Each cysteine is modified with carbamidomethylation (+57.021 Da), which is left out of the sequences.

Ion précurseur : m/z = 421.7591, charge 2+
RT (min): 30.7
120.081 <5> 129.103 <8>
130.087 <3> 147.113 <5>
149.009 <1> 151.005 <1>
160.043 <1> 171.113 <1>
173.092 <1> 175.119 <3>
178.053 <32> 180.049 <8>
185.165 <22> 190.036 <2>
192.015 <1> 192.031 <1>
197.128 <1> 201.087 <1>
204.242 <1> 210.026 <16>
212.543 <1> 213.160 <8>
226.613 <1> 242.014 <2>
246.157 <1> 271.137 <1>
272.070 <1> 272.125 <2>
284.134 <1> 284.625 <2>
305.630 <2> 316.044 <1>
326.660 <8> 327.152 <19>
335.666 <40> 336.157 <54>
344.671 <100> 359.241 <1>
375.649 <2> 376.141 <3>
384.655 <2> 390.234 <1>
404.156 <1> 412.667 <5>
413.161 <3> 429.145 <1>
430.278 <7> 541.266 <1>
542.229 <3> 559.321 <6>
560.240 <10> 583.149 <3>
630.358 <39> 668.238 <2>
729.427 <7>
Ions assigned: [(630.358, "y6"), (185.165, "a2"), (213.160, "b2"), (729.427, "y7"), (430.278, "y4"), (559.321, "y5"), (175.119, "y1"), (272.125, "int. AEA"), (359.241, "y3"), (246.157, "y2")]
Leading candidate: IVAEAIAR, secure, 99%
PTMs: none | Calculated mass: 841.5022 Da | Share of listed intensity explained: 21% | Bonds covered: 7 of 7 | Taxon: Homo sapiens | Order taken from the database: none

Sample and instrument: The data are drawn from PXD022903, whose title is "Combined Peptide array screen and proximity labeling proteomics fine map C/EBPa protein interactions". Material from Homo sapiens was analysed. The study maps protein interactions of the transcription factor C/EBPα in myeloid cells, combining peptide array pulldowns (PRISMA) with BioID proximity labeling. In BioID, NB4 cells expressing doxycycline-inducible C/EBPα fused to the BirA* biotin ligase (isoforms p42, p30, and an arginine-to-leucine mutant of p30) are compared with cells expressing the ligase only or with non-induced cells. Conditions of this sample: strain: NB4; material: cells; extract: neutravidin pulldown of biotinylated proteins; method: BioID, label-free DDA, Q Exactive HF-X. Peptides were produced with trypsin as the protease. Fragment ions were generated by HCD.